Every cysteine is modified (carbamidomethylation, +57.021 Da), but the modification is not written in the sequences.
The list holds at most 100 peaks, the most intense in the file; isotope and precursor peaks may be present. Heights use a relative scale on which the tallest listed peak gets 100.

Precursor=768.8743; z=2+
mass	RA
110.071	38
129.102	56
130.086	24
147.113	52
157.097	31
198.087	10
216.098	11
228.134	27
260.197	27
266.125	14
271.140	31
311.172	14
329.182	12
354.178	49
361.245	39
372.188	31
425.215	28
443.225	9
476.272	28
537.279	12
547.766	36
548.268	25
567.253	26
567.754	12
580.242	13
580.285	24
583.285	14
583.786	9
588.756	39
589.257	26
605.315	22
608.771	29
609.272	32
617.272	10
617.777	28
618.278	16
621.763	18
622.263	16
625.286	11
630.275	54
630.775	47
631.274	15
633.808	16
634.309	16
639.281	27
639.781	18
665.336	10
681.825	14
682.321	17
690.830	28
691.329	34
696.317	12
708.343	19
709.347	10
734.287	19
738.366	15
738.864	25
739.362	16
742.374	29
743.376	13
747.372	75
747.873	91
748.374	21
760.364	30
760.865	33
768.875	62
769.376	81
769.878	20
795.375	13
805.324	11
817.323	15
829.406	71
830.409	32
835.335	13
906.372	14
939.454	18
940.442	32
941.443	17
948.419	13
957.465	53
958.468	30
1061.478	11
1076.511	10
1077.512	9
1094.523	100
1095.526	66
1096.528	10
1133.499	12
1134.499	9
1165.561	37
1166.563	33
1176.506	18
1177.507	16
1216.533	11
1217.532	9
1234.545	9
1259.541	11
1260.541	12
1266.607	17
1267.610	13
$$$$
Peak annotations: imm(H) at 110.07, y1-H2O+ at 129.10, y1-NH3+ at 130.09, y1+ at 147.11, int QS-H2O at 198.09, int QS at 216.10, y2+ at 260.20, int HQ at 266.13, y3+ at 361.25, b4-H2O+ at 425.22, b4+ at 443.23, y4+ at 476.27, y9++ at 547.77, y9++ 13C at 548.27, b10-NH3++ at 580.24, b5+ at 580.29, y10++ at 583.29, y10++ 13C at 583.79, b10++ at 588.76, b10++ 13C at 589.26, y5+ at 605.32, y11-NH3++ at 625.29, b11-H2O++ at 630.28, b11-H2O++ 13C at 630.78, b11-H2O++ 13C2 at 631.27, y11++ at 633.81, y11++ 13C at 634.31, b11++ at 639.28, b11++ 13C at 639.78, y12-H2O++ at 682.32, y12++ at 691.33, b6+ at 708.34, b6+ 13C at 709.35, y6+ at 742.37, y6+ 13C at 743.38, parent-NH3++ at 760.36, parent-NH3++ 13C at 760.87, parent++ at 768.88, parent++ 13C at 769.38, parent++ 13C2 at 769.88, b7+ at 795.38, y7+ at 829.41, y7+ 13C at 830.41, y8-H2O+ at 939.45, y8-NH3+ at 940.44, y8-NH3+ 13C at 941.44, y8+ at 957.47, y8+ 13C at 958.47, b9+ at 1061.48, y9-H2O+ at 1076.51, y9-H2O+ 13C at 1077.51, y9+ at 1094.52, y9+ 13C at 1095.53, y9+ 13C2 at 1096.53, y10+ at 1165.56, y10+ 13C at 1166.56, b10+ at 1176.51, b10+ 13C at 1177.51, b11-H2O+ at 1259.54, b11-NH3+ at 1260.54, y11+ at 1266.61, y11+ 13C at 1267.61
Interpretation: (+42.01)-LN(+0.98)TAHQSHEDTIK (strong)
Formula: C64H101N19O25; Precursor mass error: +8.1 ppm; Measured neutral mass: 1535.734 Da

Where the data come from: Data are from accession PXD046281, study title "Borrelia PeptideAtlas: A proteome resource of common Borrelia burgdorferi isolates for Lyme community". Biological source: Borreliella burgdorferi. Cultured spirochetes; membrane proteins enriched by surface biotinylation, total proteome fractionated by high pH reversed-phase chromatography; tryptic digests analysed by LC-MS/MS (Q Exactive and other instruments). Conditions of this sample: run type: fraction series; strain: B31-5A4; extract: total proteome, high pH reversed-phase fractionation; fraction: fraction 7.